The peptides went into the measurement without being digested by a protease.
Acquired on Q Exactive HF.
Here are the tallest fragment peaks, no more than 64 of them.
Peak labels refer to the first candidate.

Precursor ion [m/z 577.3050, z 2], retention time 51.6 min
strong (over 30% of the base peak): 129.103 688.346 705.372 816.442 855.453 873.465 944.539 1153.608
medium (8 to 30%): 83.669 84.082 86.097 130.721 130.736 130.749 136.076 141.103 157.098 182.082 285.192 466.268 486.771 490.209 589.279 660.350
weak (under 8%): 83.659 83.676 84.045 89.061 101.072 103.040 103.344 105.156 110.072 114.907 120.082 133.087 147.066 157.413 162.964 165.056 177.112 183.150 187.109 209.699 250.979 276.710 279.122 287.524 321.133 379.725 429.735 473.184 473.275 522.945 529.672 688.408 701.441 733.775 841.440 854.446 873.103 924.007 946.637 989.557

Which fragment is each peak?
182.08 is y1 +Y, 466.27 is y4 +KGV, 490.21 is b4, 589.28 is b5 +V, 688.35 is b6 +V, 816.44 is b7 +K, 873.47 is b8 +G, 486.77 is b9 2+ +V, 473.18 is b4-NH3, 855.45 is b8-H2O, 660.35 is a6, 1153.61 is prec, 129.10 is int. GV-CO, 157.10 is int. GV, 285.19 is int. VKG, 84.08 is imm K-NH3, 136.08 is imm Y

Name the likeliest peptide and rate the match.
RMSDVVKGVY (high)